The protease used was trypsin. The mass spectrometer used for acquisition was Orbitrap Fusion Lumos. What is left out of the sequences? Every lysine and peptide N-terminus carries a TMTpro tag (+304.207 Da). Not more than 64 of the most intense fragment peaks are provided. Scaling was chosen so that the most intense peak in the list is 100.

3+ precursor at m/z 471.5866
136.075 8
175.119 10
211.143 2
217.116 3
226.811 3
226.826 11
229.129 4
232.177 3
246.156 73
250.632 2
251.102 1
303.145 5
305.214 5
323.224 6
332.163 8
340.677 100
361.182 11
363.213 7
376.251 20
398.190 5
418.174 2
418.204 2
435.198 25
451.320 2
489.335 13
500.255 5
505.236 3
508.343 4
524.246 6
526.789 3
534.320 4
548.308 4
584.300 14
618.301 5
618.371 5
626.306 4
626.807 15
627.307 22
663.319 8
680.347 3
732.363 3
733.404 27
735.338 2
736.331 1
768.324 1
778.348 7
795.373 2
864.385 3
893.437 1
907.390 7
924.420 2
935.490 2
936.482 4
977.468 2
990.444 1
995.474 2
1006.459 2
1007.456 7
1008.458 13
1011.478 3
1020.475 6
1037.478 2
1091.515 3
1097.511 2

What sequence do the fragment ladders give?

The precursor at m/z 471.5866 with charge 3+ has a neutral mass of 1411.738 Da.

Reading the y ions from the C-terminus, with water plus a proton (19.018) as the start:
y1 175.119: +156.101 = R
y2 246.156: +71.037 = A
y3 361.182: +115.026 = D
y5 680.347: +319.165 = a gap that could be R + Y
y6 795.373: +115.026 = D
y7 924.420: +129.047 = E
What is left from the last y ion to MH+: 488.33 = a gap that could be A + L/I, after taking off the terminal +304.21

b ions in order from the N-terminus, measured from a proton (1.007):
b1 376.251: +375.244 = A with the terminal +304.21
b2 489.335: +113.084 = L/I
b3 618.371: +129.036 = E
b4 733.404: +115.033 = D

Together the steps give ALED(319.165 Da)DAR, with each open stretch written as its mass. Read L as L or I.

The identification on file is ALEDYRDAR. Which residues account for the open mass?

- YR: calculated 319.164, observed 319.165
Whole peptide: calculated 1411.738 Da, measured 1411.738.

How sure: 0.99
Identified fragments:
136.075,imm(Y)
175.119,y1
229.129,y2-17
246.156,y2
250.632,y4-17^2
305.214,intact tag
332.163,y5-17^2
340.677,y5^2
361.182,y3
376.251,b1
398.190,y6^2
435.198,internal DYR
489.335,b2
500.255,y4-17
526.789,b6^2
584.300,b7^2
618.371,b3
663.319,y5-17
680.347,y5
733.404,b4
778.348,y6-17
795.373,y6
907.390,y7-17
924.420,y7
1020.475,y8-17